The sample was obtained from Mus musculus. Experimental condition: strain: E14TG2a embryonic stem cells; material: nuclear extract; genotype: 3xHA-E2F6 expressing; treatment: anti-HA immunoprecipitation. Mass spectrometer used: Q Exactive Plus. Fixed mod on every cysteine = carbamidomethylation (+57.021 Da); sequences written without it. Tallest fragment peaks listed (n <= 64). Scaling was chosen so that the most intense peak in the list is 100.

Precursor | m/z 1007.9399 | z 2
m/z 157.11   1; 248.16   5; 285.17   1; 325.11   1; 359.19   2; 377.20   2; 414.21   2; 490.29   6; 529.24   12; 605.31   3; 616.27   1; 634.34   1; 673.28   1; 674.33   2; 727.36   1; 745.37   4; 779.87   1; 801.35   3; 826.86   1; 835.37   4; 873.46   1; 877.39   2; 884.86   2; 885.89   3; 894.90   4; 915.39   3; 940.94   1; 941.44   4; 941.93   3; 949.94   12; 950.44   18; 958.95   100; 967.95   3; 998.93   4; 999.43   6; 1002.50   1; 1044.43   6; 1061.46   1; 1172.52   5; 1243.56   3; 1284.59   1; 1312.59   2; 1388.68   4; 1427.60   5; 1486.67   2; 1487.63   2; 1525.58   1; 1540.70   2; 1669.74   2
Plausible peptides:
1. RQEDSGQNEKAS[+79.9663]DLETK (99%)
Calculated mass: 2013.8641 Da | Precursor error: +0.6 ppm | Explained intensity: 75% | Protein match: Coilin (Coil, Q5SU73) | Measured neutral mass: 2013.865 Da | Stretches of unproven order: R1-Q2, T16-K17
Peaks accounted for: 248.16: y2 | 285.17: b2 | 359.19: y3-H2O | 377.20: y3 | 414.21: b3 | 490.29: y4 | 529.24: b4 | 605.31: y5 | 616.27: b5 | 673.28: b6 | 674.33: y6-H3PO4 | 745.37: y7-H3PO4 | 801.35: b7 | 835.37: b15-H3PO4 2+ | 873.46: y8-H3PO4 | 885.89: b16-H3PO4 2+ | 915.39: b8 | 958.95: parent-H3PO4 2+ | 998.93: parent-H2O 2+ | 999.43: parent-NH3 2+ | 1002.50: y9-H3PO4 | 1044.43: b9 | 1172.52: b10 | 1243.56: b11 | 1312.59: b12-H3PO4 | 1427.60: b13-H3PO4 | 1525.58: b13 | 1540.70: b14-H3PO4 | 1669.74: b15-H3PO4